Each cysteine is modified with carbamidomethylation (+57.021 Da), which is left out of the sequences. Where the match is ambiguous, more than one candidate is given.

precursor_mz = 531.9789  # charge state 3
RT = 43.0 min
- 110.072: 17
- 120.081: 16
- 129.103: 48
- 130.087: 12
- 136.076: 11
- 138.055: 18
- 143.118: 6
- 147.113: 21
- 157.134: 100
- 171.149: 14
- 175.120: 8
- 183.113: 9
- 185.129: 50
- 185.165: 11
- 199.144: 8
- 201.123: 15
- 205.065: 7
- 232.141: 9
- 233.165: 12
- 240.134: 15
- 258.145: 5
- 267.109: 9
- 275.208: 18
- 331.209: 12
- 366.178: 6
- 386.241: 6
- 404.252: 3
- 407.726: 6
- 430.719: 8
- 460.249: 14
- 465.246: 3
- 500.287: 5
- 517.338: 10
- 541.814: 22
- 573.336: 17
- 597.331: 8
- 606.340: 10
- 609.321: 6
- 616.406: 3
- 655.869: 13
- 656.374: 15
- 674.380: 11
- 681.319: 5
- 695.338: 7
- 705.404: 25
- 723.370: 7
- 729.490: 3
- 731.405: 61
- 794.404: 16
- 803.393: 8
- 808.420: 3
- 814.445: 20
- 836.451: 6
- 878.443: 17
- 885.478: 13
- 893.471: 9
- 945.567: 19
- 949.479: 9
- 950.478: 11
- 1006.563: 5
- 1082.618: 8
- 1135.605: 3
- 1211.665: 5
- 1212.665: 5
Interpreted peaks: 147.113 (y1 +K); 275.208 (y2 +K); 404.252 (y3 +E); 517.338 (y4 +I); 616.406 (y5 +V); 729.490 (y6 +L); 945.567 (y8 +SE); 1082.618 (y9 +H); 541.814 (y9(2+)); 1211.665 (y10 +E); 606.340 (y10(2+)); 655.869 (y11(2+) +V); 705.404 (y12(2+) +V); 185.129 (b2 +AL); 129.103 (y1-18); 130.087 (y1-17); 386.241 (y3-18); 597.331 (y10-18(2+)); 157.134 (a2); 171.149 (VV-28 internal); 199.144 (VV internal); 240.134 (EK-18 internal); 258.145 (EK internal); 267.109 (EH internal); 366.178 (VEH internal); 465.246 (VVEH internal); 110.072 (immonium H); 656.374 (y11(2+) 13C); 1212.665 (y10 13C)
Candidate sequences:
1) ALVVEHSELVIEKK	secure
Chemical formula: C72H124N18O22 | Share of listed intensity explained: 55% | Bonds covered: 11 of 13 | Observed mass: 1592.915 Da | Residues whose order the peaks leave open: A1-L2, S7-E8

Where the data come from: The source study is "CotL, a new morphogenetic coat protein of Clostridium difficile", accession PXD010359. organism=Clostridioides difficile 630. Sample details: strain: 630; material: spores; extract: total spore proteins, urea 8 M. The peptides result from digestion with trypsin. How were the spectra acquired? On Q Exactive HF, using HCD.